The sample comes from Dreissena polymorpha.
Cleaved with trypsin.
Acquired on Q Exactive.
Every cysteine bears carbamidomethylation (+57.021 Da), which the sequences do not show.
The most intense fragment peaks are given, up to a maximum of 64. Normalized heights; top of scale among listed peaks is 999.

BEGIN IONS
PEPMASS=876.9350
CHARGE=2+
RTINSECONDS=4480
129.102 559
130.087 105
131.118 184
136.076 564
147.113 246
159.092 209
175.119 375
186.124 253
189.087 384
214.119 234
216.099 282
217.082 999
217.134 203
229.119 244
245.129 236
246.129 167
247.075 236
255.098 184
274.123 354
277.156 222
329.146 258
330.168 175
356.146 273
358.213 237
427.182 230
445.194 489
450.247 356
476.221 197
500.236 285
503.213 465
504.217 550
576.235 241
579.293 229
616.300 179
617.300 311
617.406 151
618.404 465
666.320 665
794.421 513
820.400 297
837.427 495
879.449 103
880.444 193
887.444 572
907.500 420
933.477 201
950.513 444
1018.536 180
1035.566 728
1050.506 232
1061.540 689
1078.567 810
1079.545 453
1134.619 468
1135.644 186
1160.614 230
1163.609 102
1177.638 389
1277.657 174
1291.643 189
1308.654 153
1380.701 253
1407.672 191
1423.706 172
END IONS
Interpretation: SEIDMVQIK[Carbamyl]SEFQR [90%]
PTMs: carbamylation on K9
Chemical formula: C74H121N21O26S
Mass error: +2.4 ppm
Share of listed intensity explained: 39%
Bond coverage: 11 of 13
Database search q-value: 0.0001
Species: Dreissena polymorpha
Neutral mass: 1751.855 Da
Order not fixed by the main ion series: S1-E2, F12-Q13
What each peak is: 175.12 [y1], 189.09 [a2], 217.08 [b2], 330.17 [b3], 427.18 [b4-H2O], 445.19 [b4], 450.25 [y3], 576.24 [b5], 579.29 [y4], 666.32 [y5], 820.40 [y6-NH3], 837.43 [y6], 933.48 [y7-NH3], 950.51 [y7], 1061.54 [y8-NH3], 1078.57 [y8], 1160.61 [y9-NH3], 1177.64 [y9], 1291.64 [y10-NH3], 1423.71 [y11]